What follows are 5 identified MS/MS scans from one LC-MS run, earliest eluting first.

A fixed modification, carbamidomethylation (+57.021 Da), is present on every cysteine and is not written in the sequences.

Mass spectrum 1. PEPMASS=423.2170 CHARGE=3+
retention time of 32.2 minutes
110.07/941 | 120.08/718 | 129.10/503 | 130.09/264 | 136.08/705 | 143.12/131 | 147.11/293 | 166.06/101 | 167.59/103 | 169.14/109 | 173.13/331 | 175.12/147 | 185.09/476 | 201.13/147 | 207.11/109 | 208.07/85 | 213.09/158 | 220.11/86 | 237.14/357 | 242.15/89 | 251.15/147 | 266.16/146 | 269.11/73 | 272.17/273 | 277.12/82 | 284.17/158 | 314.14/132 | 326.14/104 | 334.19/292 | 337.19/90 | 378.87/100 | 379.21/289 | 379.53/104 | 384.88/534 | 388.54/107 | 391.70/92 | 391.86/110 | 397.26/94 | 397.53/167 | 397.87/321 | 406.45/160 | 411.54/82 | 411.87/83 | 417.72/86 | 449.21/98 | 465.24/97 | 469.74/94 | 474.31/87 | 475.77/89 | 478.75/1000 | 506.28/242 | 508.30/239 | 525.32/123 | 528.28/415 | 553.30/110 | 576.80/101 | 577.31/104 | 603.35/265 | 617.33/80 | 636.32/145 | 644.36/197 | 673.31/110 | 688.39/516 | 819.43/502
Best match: DPVHMYQLHK
How sure: 0.99
Intensity explained: 58% | Bond coverage: 9 of 9 | Source protein: Chondroitin sulfate synthase 2 (CHPF, Q8IZ52) | Residues: 329-338 | Precursor neutral mass: 1266.629 Da
Fragment annotation:
| m/z | ion |
|---|---|
| 110.07 | imm(H) |
| 129.10 | y1-H2O |
| 130.09 | y1-NH3 |
| 136.08 | imm(Y) |
| 147.11 | y1 |
| 185.09 | a2 |
| 213.09 | b2 |
| 237.14 | int. VH |
| 242.15 | int. QL |
| 251.15 | int. LH |
| 266.16 | y2-H2O |
| 269.11 | int. HM |
| 284.17 | y2 |
| 334.19 | int. PVH |
| 384.88 | y9^3 |
| 397.26 | y3 |
| 449.21 | b4 |
| 478.75 | y7^2 |
| 508.30 | y4-NH3 |
| 525.32 | y4 |
| 528.28 | y8^2 |
| 576.80 | y9^2 |
| 577.31 | y9^2 iso1 |
| 688.39 | y5 |
| 819.43 | y6 |

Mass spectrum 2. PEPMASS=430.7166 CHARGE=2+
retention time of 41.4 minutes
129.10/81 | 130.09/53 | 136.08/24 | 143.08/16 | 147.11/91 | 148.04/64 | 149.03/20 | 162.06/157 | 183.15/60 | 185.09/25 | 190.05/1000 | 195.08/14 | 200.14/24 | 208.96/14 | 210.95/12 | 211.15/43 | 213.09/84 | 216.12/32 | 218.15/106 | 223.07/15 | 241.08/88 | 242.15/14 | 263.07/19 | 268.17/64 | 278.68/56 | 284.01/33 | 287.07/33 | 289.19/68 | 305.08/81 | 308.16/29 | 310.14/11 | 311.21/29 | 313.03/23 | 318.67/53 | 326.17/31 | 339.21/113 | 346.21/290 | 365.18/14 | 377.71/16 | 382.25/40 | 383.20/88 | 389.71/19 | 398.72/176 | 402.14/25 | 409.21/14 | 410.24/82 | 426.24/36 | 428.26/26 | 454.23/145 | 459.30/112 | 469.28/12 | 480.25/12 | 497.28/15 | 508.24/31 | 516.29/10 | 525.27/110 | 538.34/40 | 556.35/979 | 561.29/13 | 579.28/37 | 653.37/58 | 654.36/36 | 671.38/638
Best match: (+42.01)-M(+15.99)DPLGAAK
How sure: 0.99
Intensity explained: 83% | Bond coverage: 7 of 7 | Source protein: 3-galactosyl-N-acetylglucosaminide 4-alpha-L-fucosyltransferase FUT3 (FUT3, P21217) | Residues: 1-8 | Precursor neutral mass: 859.419 Da
Fragment annotation:
| m/z | ion |
|---|---|
| 129.10 | y1-H2O |
| 130.09 | y1-NH3 |
| 143.08 | int. AA |
| 147.11 | y1 |
| 162.06 | a1 |
| 183.15 | int. PL-CO |
| 185.09 | int. DP-CO |
| 190.05 | b1 |
| 200.14 | y2-H2O |
| 211.15 | int. PL |
| 213.09 | int. DP |
| 218.15 | y2 |
| 241.08 | b2-CH4SO |
| 242.15 | int. LGA |
| 268.17 | int. PLG |
| 278.68 | y6^2 |
| 287.07 | b2-H2O |
| 289.19 | y3 |
| 305.08 | b2 |
| 326.17 | int. DPL |
| 339.21 | int. PLGA |
| 346.21 | y4 |
| 383.20 | int. DPLG |
| 398.72 | prec-CH4SO^2 |
| 402.14 | b3 |
| 410.24 | int. PLGAA |
| 459.30 | y5 |
| 508.24 | b5-CH4SO |
| 556.35 | y6 |
| 579.28 | b6-CH4SO |
| 653.37 | y7-H2O |
| 671.38 | y7 |

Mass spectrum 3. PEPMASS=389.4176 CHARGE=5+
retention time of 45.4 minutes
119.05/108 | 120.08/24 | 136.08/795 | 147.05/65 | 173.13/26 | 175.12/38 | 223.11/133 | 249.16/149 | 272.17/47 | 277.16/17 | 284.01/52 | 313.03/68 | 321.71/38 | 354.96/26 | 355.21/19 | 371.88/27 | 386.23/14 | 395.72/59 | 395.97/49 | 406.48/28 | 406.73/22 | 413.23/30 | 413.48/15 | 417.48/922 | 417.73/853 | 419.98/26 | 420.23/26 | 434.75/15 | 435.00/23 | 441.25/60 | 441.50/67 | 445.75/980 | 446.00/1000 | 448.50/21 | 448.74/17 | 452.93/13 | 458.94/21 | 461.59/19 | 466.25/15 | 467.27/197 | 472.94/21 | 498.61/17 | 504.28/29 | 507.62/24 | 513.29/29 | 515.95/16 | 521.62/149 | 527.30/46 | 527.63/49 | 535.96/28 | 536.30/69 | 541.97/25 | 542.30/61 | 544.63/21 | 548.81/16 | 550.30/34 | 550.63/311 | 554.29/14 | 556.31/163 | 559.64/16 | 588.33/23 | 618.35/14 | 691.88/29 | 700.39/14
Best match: YLSYFRWRETLRPR
How sure: 0.99
Intensity explained: 20% | Bond coverage: 8 of 13 | Precursor neutral mass: 1942.052 Da
Fragment annotation:
| m/z | ion |
|---|---|
| 120.08 | imm(F) |
| 136.08 | imm(Y) |
| 175.12 | y1 |
| 249.16 | a2 |
| 272.17 | y2 |
| 277.16 | b2 |
| 321.71 | y5^2 |
| 371.88 | y8^3 |
| 386.23 | y6^2 |
| 472.94 | y10^3 |
| 527.30 | y11^3 |
| 527.63 | y11^3 iso1 |
| 548.81 | y8-NH3^2 |
| 556.31 | y12^3 |
| 700.39 | y10-NH3^2 |

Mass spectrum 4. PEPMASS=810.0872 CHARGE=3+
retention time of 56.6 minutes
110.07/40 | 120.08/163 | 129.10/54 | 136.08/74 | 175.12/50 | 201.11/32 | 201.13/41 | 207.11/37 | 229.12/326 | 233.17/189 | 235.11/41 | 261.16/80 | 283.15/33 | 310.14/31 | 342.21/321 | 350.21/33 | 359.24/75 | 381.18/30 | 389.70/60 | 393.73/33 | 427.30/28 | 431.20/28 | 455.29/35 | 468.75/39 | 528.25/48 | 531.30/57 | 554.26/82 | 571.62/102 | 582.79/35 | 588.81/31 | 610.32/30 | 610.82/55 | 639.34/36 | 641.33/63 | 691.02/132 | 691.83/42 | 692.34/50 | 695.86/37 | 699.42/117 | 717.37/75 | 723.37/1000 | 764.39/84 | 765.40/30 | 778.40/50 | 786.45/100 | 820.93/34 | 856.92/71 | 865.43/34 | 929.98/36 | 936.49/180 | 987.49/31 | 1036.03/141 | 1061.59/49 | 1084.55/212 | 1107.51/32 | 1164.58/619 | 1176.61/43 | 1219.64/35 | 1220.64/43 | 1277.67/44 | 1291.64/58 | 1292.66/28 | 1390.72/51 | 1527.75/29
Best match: FLPPDAFIHVDDFQSPKDLAR
How sure: 0.99
Intensity explained: 53% | Bond coverage: 15 of 20 | Precursor neutral mass: 2427.240 Da
Fragment annotation:
| m/z | ion |
|---|---|
| 110.07 | imm(H) |
| 120.08 | imm(F) |
| 175.12 | y1 |
| 233.17 | a2 |
| 261.16 | b2 |
| 310.14 | int. PPD |
| 350.21 | y6^2 |
| 359.24 | y3 |
| 381.18 | int. PPDA |
| 393.73 | y7^2 |
| 431.20 | int. PDAF |
| 528.25 | int. PPDAF |
| 531.30 | y9^2 |
| 588.81 | y10^2 |
| 641.33 | b6 |
| 691.02 | y18^3 |
| 695.86 | y12^2 |
| 699.42 | y6 |
| 723.37 | y19^3 |
| 764.39 | y13^2 |
| 786.45 | y7 |
| 820.93 | y14^2 |
| 865.43 | b15^2 |
| 929.98 | y16^2 |
| 987.49 | y17^2 |
| 1036.03 | y18^2 |
| 1061.59 | y9 |
| 1084.55 | y19^2 |
| 1176.61 | y10 |
| 1291.64 | y11 |
| 1390.72 | y12 |

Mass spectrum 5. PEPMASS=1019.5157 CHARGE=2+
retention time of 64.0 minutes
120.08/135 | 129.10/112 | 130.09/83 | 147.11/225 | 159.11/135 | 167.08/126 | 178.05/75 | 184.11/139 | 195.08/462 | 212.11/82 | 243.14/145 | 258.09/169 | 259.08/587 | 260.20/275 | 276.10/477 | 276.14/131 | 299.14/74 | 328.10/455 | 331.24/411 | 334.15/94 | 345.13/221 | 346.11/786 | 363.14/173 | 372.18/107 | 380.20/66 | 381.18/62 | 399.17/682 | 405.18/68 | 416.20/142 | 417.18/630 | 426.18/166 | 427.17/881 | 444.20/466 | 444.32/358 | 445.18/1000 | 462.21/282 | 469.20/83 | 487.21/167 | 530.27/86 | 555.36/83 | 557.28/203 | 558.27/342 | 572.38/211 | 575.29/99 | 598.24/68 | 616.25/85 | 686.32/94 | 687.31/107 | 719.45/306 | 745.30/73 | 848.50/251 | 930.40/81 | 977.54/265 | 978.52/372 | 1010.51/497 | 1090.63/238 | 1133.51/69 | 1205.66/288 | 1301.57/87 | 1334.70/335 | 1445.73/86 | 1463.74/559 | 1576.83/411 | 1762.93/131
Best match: QM(+15.99)SVIEEDLEEFQLALK
How sure: 0.99
Intensity explained: 70% | Bond coverage: 15 of 16 | Source protein: N-terminal EF-hand calcium-binding protein 1 (NECAB1, Q8N987) | Residues: 257-273 | Precursor neutral mass: 2037.017 Da
Fragment annotation:
| m/z | ion |
|---|---|
| 120.08 | imm(F) |
| 129.10 | y1-H2O |
| 130.09 | y1-NH3 |
| 147.11 | y1 |
| 212.11 | b2-CH4SO |
| 243.14 | int. IE |
| 258.09 | b2-H2O |
| 259.08 | b2-NH3 |
| 260.20 | y2 |
| 276.10 | b2 |
| 276.14 | int. FQ |
| 299.14 | b3-CH4SO |
| 331.24 | y3 |
| 334.15 | int. M(+15.99)SV |
| 345.13 | b3-H2O |
| 346.11 | b3-NH3 |
| 363.14 | b3 |
| 372.18 | int. IEE |
| 405.18 | int. EFQ |
| 444.20 | b4-H2O |
| 444.32 | y4 |
| 445.18 | b4-NH3 |
| 462.21 | b4 |
| 487.21 | int. IEED |
| 555.36 | y5-NH3 |
| 557.28 | b5-H2O |
| 558.27 | b5-NH3 |
| 572.38 | y5 |
| 575.29 | b5 |
| 686.32 | b6-H2O |
| 687.31 | b6-NH3 |
| 719.45 | y6 |
| 848.50 | y7 |
| 930.40 | b8-H2O |
| 977.54 | y8 |
| 1010.51 | prec-H2O^2 |
| 1090.63 | y9 |
| 1205.66 | y10 |
| 1301.57 | b11-H2O |
| 1334.70 | y11 |
| 1445.73 | y12-H2O |
| 1463.74 | y12 |
| 1576.83 | y13 |
| 1762.93 | y15 |

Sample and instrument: Origin (species): Homo sapiens. Digestion: trypsin. Fragmentation was carried out by HCD.